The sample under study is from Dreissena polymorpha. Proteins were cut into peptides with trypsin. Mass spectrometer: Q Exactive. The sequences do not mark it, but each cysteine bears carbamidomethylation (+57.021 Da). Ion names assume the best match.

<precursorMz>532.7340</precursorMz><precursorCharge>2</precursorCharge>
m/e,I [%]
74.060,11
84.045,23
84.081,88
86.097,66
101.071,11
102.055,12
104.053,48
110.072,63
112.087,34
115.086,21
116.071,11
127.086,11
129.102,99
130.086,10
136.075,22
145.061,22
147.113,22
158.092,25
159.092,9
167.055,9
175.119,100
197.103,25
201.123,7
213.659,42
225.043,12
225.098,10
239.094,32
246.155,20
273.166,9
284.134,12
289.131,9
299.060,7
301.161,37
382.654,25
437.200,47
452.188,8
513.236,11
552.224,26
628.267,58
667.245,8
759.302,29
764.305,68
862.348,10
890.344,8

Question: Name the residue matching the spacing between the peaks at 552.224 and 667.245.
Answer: The peaks are 115.021 apart, matching aspartate (D) with residue mass 115.027.

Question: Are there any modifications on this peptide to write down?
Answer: No modifications to list.

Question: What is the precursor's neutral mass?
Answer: The calculation (m/z − 1.00728) × 2 returns 1063.453 Da.

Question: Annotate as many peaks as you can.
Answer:
M immonium: 104.053
R-NH3 immonium: 112.087
b2: 145.061
y1-NH3: 158.092
y1: 175.119
a3: 273.166
b3-NH3: 284.134
y2-NH3: 289.131
b3: 301.161
y6 2+: 382.654
y3: 437.200
y7-NH3 2+: 452.188
b5: 513.236
y4: 552.224
b6: 628.267
y5: 667.245
b7: 759.302
y6: 764.305
a8: 862.348
b8: 890.344

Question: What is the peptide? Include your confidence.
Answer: SGRPDDMMR (prob. 99%)

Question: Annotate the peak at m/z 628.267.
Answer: The ion b6 accounts for m/z 628.267: the first 6 residues (SGRPDD), charge 1+.

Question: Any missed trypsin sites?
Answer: No missed cleavages.

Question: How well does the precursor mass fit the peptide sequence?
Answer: -0.4 ppm, based on a calculated m/z of 532.7342.

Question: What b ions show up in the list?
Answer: b2, b3, b5, b6, b7 and b8.